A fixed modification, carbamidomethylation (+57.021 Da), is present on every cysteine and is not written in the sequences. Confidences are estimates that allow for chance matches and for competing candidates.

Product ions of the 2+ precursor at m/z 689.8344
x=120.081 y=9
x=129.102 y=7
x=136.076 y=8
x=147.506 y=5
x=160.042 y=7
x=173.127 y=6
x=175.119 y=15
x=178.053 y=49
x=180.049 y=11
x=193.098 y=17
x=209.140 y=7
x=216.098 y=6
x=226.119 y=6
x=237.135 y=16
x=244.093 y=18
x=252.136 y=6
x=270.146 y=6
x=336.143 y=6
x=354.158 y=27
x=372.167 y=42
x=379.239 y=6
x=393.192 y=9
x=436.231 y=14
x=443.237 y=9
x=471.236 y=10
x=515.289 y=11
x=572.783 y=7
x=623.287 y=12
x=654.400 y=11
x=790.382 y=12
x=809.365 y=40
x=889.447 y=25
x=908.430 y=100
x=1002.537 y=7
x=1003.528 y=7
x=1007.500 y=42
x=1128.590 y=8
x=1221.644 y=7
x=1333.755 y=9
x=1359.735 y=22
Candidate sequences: {"FSHVVWTESMR": "99%"}
Calculated monoisotopic mass: 1377.6500 Da
Matched intensity: 54%
Species: Mus musculus
Stretches of unproven order: F1-S2, T7-E8, S9-M10
Ions assigned: F immonium = 120.081, y1 = 175.119, int(HV-CO) = 209.140, int(HV) = 237.135, b3-H2O = 354.158, b3 = 372.167, y3 = 393.192, a4 = 443.237, b4 = 471.236, y9++ = 572.783, y5 = 623.287, y6 = 809.365, y7 = 908.430, y8 = 1007.500

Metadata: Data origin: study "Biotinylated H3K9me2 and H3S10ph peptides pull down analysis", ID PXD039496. The sample was taken from Mus musculus. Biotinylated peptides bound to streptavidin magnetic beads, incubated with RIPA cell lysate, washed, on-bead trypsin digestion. The digesting enzyme was trypsin. Instrument of acquisition: Orbitrap Fusion Lumos. These are deconvoluted peaks, so an ion of higher charge, the precursor included, can appear at its 1+ m/z.